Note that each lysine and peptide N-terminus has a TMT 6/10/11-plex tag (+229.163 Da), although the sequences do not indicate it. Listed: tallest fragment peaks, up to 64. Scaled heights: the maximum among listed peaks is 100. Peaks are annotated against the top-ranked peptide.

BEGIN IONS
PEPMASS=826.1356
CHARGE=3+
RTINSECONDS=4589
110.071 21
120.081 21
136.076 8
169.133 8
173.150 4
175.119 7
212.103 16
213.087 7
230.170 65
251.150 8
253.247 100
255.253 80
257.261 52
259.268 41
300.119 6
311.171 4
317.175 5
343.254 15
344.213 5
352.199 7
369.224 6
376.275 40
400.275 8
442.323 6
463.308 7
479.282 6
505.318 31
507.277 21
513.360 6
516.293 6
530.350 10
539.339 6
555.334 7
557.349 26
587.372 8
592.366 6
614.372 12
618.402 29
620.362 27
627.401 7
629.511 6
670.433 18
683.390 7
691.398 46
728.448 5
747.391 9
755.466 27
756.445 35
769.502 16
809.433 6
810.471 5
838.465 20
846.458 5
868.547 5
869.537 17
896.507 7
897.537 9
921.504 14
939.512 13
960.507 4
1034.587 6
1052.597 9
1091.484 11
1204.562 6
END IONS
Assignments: 230.170 (intact tag); 691.398 (b(5)); 376.275 (y(1)); 505.318 (y(2)); 618.402 (y(3)); 755.466 (y(4)); 620.362 (b(4)); 120.081 (imm(F)); 110.071 (imm(H)); 507.277 (b(3)); 838.465 (b(6)); 921.504 (b(7)-H2O); 939.512 (b(7)); 1052.597 (b(8)); 136.076 (imm(Y)); 479.282 (a(3)); 1034.587 (b(8)-H2O); 300.119 (PDS internal); 592.366 (a(4)); 868.547 (y(5)); 344.213 (b(2)); 810.471 (a(6))
Candidate: GGYLAFTLPDSTGVLHLEK, high, 99%
PTMs: only the fixed ones | Elemental formula: C109[13C]8H184N24[15N]2O32 | Theoretical neutral mass: 2475.3779 Da | Error: +2.9 ppm | Explained intensity: 41% | Precursor neutral mass: 2475.385 Da | Residues the ladder does not order: G1-G2, P9-V14

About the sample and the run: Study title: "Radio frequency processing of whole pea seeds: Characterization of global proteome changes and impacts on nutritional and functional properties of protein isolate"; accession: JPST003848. The sample analysed here came from Lathyrus oleraceus subsp. oleraceus. Experimental condition: material: seed protein isolate. The digest was prepared with trypsin. Instrument = Q Exactive.